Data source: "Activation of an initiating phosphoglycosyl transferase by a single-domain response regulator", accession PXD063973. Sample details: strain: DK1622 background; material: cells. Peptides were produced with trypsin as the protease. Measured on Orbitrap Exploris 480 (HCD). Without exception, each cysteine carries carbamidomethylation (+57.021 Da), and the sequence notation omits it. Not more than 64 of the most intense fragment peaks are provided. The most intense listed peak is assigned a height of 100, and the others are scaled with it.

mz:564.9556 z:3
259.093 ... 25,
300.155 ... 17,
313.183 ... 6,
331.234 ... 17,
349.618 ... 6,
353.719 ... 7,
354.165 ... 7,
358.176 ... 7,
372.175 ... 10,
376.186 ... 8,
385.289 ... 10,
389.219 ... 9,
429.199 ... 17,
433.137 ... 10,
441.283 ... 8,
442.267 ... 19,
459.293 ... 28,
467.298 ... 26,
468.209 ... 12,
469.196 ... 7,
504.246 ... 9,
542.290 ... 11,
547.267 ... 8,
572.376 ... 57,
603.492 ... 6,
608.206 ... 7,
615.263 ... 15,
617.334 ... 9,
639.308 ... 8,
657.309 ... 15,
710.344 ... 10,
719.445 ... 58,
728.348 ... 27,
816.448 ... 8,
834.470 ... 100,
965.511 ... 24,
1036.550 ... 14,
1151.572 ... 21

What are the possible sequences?
GLEELDAMDFLQLAK
Match confidence: 0.99

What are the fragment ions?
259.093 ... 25 [internal-EE],
300.155 ... 17 [b3],
313.183 ... 6 [?],
331.234 ... 17 [y3],
349.618 ... 6 [?],
353.719 ... 7 [?],
354.165 ... 7 [internal-LEE-18],
358.176 ... 7 [?],
372.175 ... 10 [internal-LEE],
376.186 ... 8 [internal-DFL],
385.289 ... 10 [?],
389.219 ... 9 [internal-FLQ],
429.199 ... 17 [b4],
433.137 ... 10 [internal-DAMD],
441.283 ... 8 [y4-18],
442.267 ... 19 [y4-17],
459.293 ... 28 [y4],
467.298 ... 26 [?],
468.209 ... 12 [?],
469.196 ... 7 [?],
504.246 ... 9 [internal-DFLQ],
542.290 ... 11 [?],
547.267 ... 8 [?],
572.376 ... 57 [y5],
603.492 ... 6 [?],
608.206 ... 7 [?],
615.263 ... 15 [?],
617.334 ... 9 [?],
639.308 ... 8 [?],
657.309 ... 15 [b6],
710.344 ... 10 [?],
719.445 ... 58 [y6],
728.348 ... 27 [b7],
816.448 ... 8 [?],
834.470 ... 100 [y7],
965.511 ... 24 [y8],
1036.550 ... 14 [y9],
1151.572 ... 21 [y10]